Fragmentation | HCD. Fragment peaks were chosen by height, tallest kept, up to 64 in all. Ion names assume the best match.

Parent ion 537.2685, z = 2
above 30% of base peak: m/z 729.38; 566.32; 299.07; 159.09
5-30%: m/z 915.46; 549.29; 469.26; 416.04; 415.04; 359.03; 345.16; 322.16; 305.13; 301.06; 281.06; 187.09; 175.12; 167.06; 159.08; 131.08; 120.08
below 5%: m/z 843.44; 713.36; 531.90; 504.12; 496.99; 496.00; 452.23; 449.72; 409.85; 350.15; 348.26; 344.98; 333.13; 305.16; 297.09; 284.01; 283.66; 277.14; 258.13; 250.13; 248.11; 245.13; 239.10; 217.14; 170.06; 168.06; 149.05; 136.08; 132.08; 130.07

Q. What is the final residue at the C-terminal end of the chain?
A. It is arginine (R).

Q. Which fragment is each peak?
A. 175.12 -> y1, 469.26 -> y3, 566.32 -> y4, 283.66 -> y4^2, 729.38 -> y5, 915.46 -> y6, 159.08 -> b2, 345.16 -> b3, 305.16 -> y2-NH3, 452.23 -> y3-NH3, 549.29 -> y4-NH3, 449.72 -> y6-NH3^2, 131.08 -> a2, 217.14 -> internal-PF-CO, 245.13 -> internal-PF, 258.13 -> internal-AW, 322.16 -> internal-WY-CO, 350.15 -> internal-WY, 120.08 -> imm F, 136.08 -> imm Y, 159.09 -> imm W

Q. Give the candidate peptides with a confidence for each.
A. SAWYPFFR 99%

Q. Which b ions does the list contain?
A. b2 and b3.

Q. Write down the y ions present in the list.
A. y1, y3, y4, y5 and y6.

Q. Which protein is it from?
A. Translation initiation factor eIF2 assembly protein (CDC123, O75794), residues 12 to 19.

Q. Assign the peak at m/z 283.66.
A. mz=283.66; ion=y4^2; description=the last 4 residues (PFFR), charge 2+